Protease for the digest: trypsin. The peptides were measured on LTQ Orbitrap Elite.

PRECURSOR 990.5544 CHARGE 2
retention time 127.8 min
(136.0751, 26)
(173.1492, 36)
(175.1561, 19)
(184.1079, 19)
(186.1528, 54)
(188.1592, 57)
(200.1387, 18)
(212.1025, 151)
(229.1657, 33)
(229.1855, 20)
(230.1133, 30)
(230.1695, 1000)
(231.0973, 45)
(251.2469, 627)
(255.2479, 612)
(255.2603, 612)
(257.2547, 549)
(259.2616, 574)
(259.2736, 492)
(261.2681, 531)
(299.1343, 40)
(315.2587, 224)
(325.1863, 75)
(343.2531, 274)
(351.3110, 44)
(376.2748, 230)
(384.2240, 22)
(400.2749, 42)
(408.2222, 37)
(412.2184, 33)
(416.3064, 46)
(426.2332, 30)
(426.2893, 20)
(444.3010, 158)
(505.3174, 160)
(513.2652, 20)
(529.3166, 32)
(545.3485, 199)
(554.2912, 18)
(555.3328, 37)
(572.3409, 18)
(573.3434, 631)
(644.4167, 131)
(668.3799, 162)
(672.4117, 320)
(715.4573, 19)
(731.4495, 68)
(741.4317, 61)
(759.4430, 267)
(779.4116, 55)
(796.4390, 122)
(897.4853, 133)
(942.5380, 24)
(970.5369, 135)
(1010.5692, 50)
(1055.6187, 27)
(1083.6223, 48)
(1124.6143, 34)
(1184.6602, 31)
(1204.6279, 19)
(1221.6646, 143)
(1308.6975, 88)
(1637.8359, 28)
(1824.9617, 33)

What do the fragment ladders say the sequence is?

The precursor has m/z 990.5544 and charge 2+, which gives a neutral mass of 1979.094 Da.

Here is the y series, read from the C-terminus and starting from water plus a proton (19.018):
y1 376.2748: +357.2570 = K(+229.16)
y2 505.3174: +129.0426 = E
y3 668.3799: +163.0625 = Y
y4 796.4390: +128.0591 = Q
y5 897.4853: +101.0463 = T
y6 1010.5692: +113.0839 = L/I
y7 1124.6143: +114.0451 = N
y8 1221.6646: +97.0503 = P
y9 1308.6975: +87.0329 = S
Last y -> MH+ (whole peptide): 671.40 = a gap, left open

b series from the N-terminal end, starting value H+ (1.007):
b1 343.2531: +342.2458 = L/I with the terminal +229.16
b2 444.3010: +101.0479 = T
b3 573.3434: +129.0424 = E
b4 672.4117: +99.0683 = V
b5 759.4430: +87.0313 = S
b7 970.5369: +211.0939 = a gap consistent with N + P
b8 1083.6223: +113.0854 = L/I
b9 1184.6602: +101.0379 = T

The peptide [TMT6plex]-LTEVSPNLTQYEK[TMT6plex] is the match, with a theoretical mass of 1979.098 Da. The ladders do not distinguish L from I.

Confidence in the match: 0.99
Peak annotations:
  230.1695 whole tag
  573.3434 b3
  672.4117 b4
  343.2531 b1
  759.4430 b5
  376.2748 y1
  315.2587 a1
  545.3485 a3
  668.3799 y3
  505.3174 y2
  444.3010 b2
  1221.6646 y8
  970.5369 b7
  897.4853 y5
  644.4167 a4
  796.4390 y4
  1308.6975 y9
  325.1863 int(PNL)
  731.4495 a5
  741.4317 b5-H2O
  779.4116 y4-NH3
  1010.5692 y6
  1083.6223 b8
  416.3064 a2
  299.1343 int(SPN)
  555.3328 b3-H2O
  1124.6143 y7
  412.2184 int(SPNL)
  1184.6602 b9
  426.2332 int(PNLT)
  136.0751 imm(Y)
  942.5380 a7
  426.2893 b2-H2O
  1204.6279 y8-NH3
  554.2912 y7-NH3^2